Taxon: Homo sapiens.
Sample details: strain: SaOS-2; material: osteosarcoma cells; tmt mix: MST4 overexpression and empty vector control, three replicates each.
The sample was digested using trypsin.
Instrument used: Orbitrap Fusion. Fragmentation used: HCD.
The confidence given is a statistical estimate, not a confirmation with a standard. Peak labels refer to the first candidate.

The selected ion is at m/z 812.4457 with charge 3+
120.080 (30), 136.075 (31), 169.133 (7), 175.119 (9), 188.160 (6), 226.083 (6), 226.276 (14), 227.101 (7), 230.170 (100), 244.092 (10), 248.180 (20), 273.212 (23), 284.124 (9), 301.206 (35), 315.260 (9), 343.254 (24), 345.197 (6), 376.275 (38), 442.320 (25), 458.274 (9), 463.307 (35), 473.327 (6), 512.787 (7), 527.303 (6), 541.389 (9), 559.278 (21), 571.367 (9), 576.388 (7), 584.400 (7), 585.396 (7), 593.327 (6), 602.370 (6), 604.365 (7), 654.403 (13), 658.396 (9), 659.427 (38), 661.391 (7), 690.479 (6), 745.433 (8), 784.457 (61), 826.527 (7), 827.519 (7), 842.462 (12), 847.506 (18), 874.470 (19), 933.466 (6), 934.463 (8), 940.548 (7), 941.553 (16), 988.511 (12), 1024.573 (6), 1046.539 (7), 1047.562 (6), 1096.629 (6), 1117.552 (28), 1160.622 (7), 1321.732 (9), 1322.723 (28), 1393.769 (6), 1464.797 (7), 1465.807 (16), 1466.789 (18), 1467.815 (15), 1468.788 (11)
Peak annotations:
- 230.170: intact tag
- 315.260: a_1+
- 343.254: b_1+
- 376.275: y_1+
- 463.307: y_2+
- 571.367: b_3+
- 658.396: b_4+
- 659.427: y_4+
- 745.433: b_5+
- 847.506: y_6+
- 874.470: b_6+
- 988.511: b_7+
- 1117.552: b_8+
Putative peptide: [+229.1629]-IDLSSENELASTVSTPVSK[+229.1629]
Probability correct: 0.99
PTMs: a TMT 6/10/11-plex tag on the N-terminus and a TMT 6/10/11-plex tag on K19
Elemental formula: C99[13C]8H181N23[15N]2O38
Mass error: -2.3 ppm
Matched intensity: 36%
Backbone bonds with an ion: 11 of 18
Organism: Homo sapiens
Precursor neutral mass: 2434.315 Da